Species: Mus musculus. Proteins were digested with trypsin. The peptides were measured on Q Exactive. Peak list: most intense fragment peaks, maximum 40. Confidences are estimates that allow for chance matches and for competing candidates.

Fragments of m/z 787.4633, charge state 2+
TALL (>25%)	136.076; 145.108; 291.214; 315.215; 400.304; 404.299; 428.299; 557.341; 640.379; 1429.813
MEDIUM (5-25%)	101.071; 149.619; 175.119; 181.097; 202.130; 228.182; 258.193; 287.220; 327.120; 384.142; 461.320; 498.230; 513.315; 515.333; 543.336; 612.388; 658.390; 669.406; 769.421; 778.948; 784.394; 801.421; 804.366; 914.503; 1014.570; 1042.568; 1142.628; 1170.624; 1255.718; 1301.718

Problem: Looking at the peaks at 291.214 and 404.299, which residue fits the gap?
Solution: The residue matching the gap of 113.085 is leucine or isoleucine (L/I), residue mass 113.084.

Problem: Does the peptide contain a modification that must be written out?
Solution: Yep: an iTRAQ 4-plex tag on the N-terminus and an iTRAQ 4-plex tag on K10.

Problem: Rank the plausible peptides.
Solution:
* (itraq4)-RLEEELQQLK(itraq4) | confident

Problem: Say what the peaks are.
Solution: {"immonium Q": 101.07, "intact tag": 145.11, "y(1)": 291.21, "y(2)": 404.30, "b(3)": 543.34, "precursor-NH3(2+)": 778.95, "b(5)-NH3": 784.39, "b(5)": 801.42, "b(6)": 914.50, "a(7)": 1014.57, "b(7)": 1042.57, "y(8)-H2O": 1142.63, "b(8)": 1170.62}